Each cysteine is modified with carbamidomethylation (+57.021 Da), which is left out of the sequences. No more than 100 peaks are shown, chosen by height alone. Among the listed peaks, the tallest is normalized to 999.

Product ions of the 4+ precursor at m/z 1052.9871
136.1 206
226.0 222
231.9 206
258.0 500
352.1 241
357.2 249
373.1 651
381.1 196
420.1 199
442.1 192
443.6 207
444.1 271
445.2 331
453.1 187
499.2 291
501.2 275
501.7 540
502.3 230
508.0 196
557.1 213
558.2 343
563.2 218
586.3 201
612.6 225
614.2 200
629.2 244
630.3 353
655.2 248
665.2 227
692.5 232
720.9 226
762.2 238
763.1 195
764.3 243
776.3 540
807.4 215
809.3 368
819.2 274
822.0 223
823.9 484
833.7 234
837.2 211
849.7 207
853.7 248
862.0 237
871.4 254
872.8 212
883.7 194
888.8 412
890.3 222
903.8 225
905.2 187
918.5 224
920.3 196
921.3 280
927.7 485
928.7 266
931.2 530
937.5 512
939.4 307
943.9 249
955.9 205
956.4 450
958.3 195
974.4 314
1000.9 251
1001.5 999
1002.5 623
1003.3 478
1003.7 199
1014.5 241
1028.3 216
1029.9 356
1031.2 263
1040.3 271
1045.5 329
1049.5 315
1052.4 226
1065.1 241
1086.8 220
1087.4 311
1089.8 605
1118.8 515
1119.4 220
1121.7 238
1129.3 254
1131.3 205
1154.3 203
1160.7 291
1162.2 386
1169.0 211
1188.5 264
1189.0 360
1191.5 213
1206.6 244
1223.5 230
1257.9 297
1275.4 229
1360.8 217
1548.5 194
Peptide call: LAPCPGSPNCVSSYSQDVEHGIASLSYDSEPQM[Oxidation]AIANLK
Match confidence: strong
Competing matches: n/a
PTMs: oxidation on M33 | Calculated mass: 4207.9137 Da | Precursor mass error: +1.3 ppm | Explained intensity: 20% | Cleavages seen: 9 of 38 | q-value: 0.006 | Protein's organism: Trichodesmium erythraeum | Precursor neutral mass: 4207.919 Da | Order not fixed by the main ion series: L1-C4, P5-V18, E19-I22, A23-S24, L25-E30, P31-Q32, A36-K39
Fragment matches: 136.1 -> Y immonium, 357.2 -> y3-17, 442.1 -> b4, 445.2 -> y4, 501.2 -> y9(2+), 558.2 -> y5, 629.2 -> y6, 665.2 -> b7-18, 762.2 -> b8-18, 764.3 -> y21(3+), 776.3 -> y7, 927.7 -> y17(2+), 1001.5 -> y9, 1002.5 -> y9 iso1, 1223.5 -> b12-17, 1257.9 -> b24(2+)

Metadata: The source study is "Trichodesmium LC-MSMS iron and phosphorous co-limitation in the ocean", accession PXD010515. The material is from Trichodesmium erythraeum IMS101. Recorded for this sample: strain: IMS101. Peptides were produced with trypsin as the protease. The instrument was Orbitrap Fusion. Fragment tolerance: 0.5 m/z.